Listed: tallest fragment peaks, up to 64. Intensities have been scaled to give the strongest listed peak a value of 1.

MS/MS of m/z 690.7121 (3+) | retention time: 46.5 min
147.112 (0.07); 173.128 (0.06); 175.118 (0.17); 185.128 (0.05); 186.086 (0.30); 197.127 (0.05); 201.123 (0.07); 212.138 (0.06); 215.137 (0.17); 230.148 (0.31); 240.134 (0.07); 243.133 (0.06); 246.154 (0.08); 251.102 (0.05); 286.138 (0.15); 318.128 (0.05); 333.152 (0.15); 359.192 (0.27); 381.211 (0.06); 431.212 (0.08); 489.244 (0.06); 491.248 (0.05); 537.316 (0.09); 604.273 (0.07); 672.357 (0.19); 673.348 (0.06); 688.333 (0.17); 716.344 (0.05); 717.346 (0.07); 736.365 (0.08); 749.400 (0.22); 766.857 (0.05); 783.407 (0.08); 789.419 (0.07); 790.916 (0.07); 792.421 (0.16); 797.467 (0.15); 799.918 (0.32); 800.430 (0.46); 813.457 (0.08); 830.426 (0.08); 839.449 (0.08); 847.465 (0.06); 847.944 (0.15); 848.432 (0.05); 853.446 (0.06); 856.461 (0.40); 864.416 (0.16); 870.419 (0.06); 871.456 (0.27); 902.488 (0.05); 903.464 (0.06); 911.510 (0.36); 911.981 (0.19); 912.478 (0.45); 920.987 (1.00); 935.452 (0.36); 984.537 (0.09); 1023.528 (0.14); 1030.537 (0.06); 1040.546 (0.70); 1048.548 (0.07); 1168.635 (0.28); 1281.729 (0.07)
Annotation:
y1+ +K	147.112
y3+ +FS	381.211
y4+ +R	537.316
y6+ +FI	797.467
y7+ +N	911.510
y8+ +E	1040.546
y9+ +K	1168.635
y10+ +L	1281.729
y12++ +SE	749.400
y13++ +T	799.918
y14++ +L	856.461
y15++ +E	920.987
b2+ +TK	230.148
b3+ +E	359.192
b8+	902.488
y8-NH3+	1023.528
y13-H2O++	790.916
y14-H2O++	847.465
y14-NH3++	847.944
y15-H2O++	911.981
y15-NH3++	912.478
b2-H2O+	212.138
int. LT-H2O	197.127
int. LT	215.137
int. EL	243.133
int. TSE	318.128
int. ELTS	431.212
Suggested sequence: TKELTSELKENFIRFSK (confidence 99%)
Modifications: none
Molecular formula: C93H152N24O29
Explained intensity: 58%
Bond coverage: 12 of 16
From protein: Neutrophil gelatinase-associated lipocalin (LCN2, P80188)
Location: 161-177

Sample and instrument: The sample was sourced from Homo sapiens. Sample conditions: material: urine; method: MStern blot, Q Exactive, 75 min gradient, DDA. Peptides were produced with trypsin as the protease. Which fragmentation method? HCD.